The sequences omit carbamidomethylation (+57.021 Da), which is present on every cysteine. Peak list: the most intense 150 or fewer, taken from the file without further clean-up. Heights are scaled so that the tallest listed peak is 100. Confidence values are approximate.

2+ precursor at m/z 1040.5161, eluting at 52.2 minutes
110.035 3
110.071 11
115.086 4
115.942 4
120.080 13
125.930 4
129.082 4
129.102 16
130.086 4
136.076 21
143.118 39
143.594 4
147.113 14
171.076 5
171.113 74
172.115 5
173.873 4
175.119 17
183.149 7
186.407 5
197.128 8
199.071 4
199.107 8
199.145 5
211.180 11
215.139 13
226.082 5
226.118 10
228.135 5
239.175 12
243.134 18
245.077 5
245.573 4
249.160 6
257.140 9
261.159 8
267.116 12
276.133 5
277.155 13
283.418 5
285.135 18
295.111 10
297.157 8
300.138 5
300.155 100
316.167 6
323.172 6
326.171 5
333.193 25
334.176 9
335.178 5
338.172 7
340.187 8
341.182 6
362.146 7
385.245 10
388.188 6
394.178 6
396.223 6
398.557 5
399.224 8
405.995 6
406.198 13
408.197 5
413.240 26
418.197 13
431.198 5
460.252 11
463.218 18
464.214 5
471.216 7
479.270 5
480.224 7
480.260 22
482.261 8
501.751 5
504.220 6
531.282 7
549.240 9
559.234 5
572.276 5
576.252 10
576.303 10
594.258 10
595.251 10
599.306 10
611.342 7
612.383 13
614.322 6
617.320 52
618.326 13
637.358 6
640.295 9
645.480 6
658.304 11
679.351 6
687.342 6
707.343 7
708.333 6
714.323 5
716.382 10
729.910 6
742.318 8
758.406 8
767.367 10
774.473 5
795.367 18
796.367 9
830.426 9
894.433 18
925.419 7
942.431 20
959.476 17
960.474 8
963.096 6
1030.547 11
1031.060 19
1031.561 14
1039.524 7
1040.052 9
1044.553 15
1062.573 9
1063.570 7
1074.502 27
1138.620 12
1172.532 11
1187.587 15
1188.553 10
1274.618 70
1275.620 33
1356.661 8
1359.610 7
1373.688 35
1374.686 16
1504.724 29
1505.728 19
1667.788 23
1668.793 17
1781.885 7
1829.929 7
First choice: GLEIYMVSLDENVHFWK
Chance of being right: 99%
Error: +2.0 ppm
Matched intensity: 58%
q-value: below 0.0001
Ions assigned:
300.155 b3
171.113 b2
1274.618 y10
617.320 y4
143.118 a2
1373.688 y11
1275.620 y10 iso1
1504.724 y12
1074.502 y8
413.240 b4
333.193 y2
1667.788 y13
480.260 y3
136.076 Imm-Y
1505.728 y12 iso1
243.134 int. LE
285.135 int. HF
959.476 y7
1668.793 y13 iso1
129.102 y1-H2O
1374.686 y11 iso1
1187.587 y9
147.113 y1
215.139 int. LE-CO
618.326 y4 iso1
120.080 Imm-F
277.155 int. IY
406.198 int. EIY
267.116 int. YM-CO
110.071 Imm-H
385.245 a4
576.303 b5
295.111 int. YM
716.382 y5
599.306 y4-H2O
257.140 int. HF-CO
830.426 y6
960.474 y7 iso1
1356.661 y11-NH3
471.216 int. HFW
707.343 b6
679.351 a6
687.342 y11 2+
388.188 int. EIY-H2O
316.167 y2-NH3
249.160 int. IY-CO
394.178 int. YMV
172.115 b2 iso1
408.197 int. IYM
245.077 int. DE
130.086 y1-NH3

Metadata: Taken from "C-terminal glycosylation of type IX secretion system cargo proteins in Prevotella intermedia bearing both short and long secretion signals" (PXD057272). The origin of the sample is Prevotella intermedia ATCC 25611 = DSM 20706. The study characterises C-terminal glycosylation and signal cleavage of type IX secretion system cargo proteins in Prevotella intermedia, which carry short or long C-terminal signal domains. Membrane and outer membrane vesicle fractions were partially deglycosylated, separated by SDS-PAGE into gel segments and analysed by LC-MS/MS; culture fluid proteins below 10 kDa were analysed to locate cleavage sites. Sample conditions: strain: ATCC 25611; medium: brain-heart infusion and tryptic soy broth with hemin, vitamin K and cysteine; time: 24 h growth. Enzyme: trypsin. Note that the instrument was Orbitrap Fusion Lumos.